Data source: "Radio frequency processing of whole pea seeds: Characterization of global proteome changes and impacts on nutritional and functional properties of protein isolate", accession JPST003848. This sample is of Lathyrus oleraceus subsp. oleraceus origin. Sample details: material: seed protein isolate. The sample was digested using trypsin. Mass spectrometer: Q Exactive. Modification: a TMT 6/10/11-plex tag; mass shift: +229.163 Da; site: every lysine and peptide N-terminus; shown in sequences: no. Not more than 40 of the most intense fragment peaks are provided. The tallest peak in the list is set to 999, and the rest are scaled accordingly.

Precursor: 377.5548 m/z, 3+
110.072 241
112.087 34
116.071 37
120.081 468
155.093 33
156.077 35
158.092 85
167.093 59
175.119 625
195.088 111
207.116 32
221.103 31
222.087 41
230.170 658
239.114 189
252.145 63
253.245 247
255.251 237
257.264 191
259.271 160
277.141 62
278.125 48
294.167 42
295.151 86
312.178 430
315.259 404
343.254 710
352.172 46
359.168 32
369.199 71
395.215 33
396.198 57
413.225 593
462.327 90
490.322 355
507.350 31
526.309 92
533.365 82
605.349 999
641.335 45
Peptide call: LFDITHR
Probability correct: 50%
Also possible: IFDITHR (prob. 50%)
These differ only by I and L, which have the same mass.
Ions assigned (first sequence):
mz,ion
110.072,Imm-H
112.087,Imm-R-NH3
120.081,Imm-F
158.092,y1-NH3
175.119,y1
207.116,y3++
221.103,internal-TH-H2O
230.170,tag ion
239.114,internal-TH
294.167,y2-H2O
295.151,y2-NH3
312.178,y2
315.259,a1
343.254,b1
395.215,y3-H2O
396.198,y3-NH3
413.225,y3
462.327,a2
490.322,b2
526.309,y4
605.349,b3
641.335,y5